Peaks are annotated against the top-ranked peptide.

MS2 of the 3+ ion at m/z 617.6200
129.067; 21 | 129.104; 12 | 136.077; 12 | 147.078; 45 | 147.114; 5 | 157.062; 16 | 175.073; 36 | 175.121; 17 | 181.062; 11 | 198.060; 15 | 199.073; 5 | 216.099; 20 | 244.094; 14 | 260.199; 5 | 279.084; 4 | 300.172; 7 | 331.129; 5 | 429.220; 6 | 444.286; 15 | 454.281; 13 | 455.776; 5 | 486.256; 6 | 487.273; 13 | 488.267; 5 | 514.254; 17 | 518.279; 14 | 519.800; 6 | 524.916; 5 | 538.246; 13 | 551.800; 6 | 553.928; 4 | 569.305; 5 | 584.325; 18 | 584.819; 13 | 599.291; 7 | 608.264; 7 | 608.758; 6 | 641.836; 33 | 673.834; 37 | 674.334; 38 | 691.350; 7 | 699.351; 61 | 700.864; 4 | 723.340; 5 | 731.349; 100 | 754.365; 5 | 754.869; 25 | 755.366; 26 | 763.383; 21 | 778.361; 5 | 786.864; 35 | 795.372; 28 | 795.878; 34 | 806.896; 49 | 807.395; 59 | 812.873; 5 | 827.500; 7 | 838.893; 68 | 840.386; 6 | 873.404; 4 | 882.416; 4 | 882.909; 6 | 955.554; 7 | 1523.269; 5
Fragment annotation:
175.121 y1
518.279 y4
487.273 y7(2+)
551.800 y8(2+)
673.834 y10(2+)
731.349 y11(2+)
795.372 y12(2+)
838.893 y13(2+)
882.416 y14(2+)
175.073 b2
454.281 y4-CH4SO
519.800 y8-CH4SO(2+)
641.836 y10-CH4SO(2+)
699.351 y11-CH4SO(2+)
763.383 y12-CH4SO(2+)
786.864 y12-NH3(2+)
806.896 y13-CH4SO(2+)
873.404 y14-H2O(2+)
157.062 b2-H2O
244.094 b3-H2O
147.078 a2
331.129 int(SQD)
674.334 y10(2+) iso1
795.878 y12(2+) iso1
807.395 y13-CH4SO(2+) iso1
Matches:
  SSSQDDEEWLRPVM(+15.99)R, probability 99%
Precursor error: +6.3 ppm; Intensity explained: 68%; Source protein: SWI/SNF complex subunit SMARCC1 (SMARCC1, Q92922); Position in protein: 210-224; Species: Homo sapiens; Residues the ladder does not order: D6-E7, W9-R11, P12-M14

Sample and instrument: The sample under study is from Homo sapiens. The data were collected using HCD fragmentation.